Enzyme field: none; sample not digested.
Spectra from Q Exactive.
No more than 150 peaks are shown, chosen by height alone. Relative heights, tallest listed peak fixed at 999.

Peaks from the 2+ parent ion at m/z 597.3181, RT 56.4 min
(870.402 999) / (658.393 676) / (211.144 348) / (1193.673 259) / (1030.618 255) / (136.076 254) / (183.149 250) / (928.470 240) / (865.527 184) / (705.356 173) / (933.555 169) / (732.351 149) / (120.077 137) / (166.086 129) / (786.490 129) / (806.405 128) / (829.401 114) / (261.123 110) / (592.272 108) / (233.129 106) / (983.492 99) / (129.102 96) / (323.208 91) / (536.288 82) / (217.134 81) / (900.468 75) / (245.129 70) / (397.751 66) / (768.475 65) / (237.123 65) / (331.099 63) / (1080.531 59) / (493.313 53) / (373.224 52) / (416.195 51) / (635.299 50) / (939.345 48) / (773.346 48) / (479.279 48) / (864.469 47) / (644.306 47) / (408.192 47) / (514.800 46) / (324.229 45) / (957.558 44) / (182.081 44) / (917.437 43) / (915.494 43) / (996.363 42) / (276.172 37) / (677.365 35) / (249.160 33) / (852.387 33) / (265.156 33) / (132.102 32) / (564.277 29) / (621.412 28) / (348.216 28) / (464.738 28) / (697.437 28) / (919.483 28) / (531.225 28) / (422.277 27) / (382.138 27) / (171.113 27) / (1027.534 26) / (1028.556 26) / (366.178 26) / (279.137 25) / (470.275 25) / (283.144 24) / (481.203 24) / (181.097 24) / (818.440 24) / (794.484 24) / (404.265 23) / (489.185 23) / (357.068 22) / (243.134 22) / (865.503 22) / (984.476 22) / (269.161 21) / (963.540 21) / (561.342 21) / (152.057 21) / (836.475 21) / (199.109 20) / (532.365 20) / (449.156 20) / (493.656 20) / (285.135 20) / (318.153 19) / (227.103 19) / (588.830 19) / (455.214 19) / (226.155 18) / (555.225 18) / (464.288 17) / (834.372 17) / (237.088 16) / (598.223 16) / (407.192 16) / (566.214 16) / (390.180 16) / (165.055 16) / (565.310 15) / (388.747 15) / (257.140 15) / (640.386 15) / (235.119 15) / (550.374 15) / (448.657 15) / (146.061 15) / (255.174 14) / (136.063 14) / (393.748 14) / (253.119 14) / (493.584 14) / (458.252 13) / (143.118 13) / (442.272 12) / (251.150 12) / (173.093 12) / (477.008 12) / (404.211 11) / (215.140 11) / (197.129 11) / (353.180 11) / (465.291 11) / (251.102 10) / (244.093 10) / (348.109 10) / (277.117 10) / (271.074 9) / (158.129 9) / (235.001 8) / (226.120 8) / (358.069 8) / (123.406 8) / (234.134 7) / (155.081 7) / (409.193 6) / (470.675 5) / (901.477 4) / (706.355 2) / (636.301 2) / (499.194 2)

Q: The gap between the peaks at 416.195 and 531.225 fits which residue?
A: Gap: 115.030 | Match: aspartate (D) | Residue mass: 115.027

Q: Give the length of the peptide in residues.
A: 10 residues long.

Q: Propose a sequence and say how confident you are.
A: LPLPEIDHIM(ox)
Estimated probability: 99%

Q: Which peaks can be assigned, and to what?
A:
- 183.15: a2
- 211.14: b2
- 215.14: y2-64
- 279.14: y2
- 324.23: b3
- 366.18: internal-IDH
- 416.20: y3
- 455.21: internal-PEID
- 458.25: b8^2+
- 514.80: b9^2+
- 531.23: y4
- 592.27: internal-PEIDH
- 644.31: y5
- 705.36: internal-PEIDHI
- 706.36: internal-PEIDHI isotope
- 773.35: y6
- 806.41: y7-64
- 852.39: y7-18
- 870.40: y7
- 915.49: b8
- 919.48: y8-64
- 983.49: y8
- 1080.53: y9
Likely also present: YPFKPPKVAF, 2+, precursor 597.34. Ions: y1 166.09, y2 237.12, b2 261.12, b3 408.19, y4 464.29, b4 536.29, y5 561.34, y6 658.39, y7 786.49, y8 933.56, b8 957.56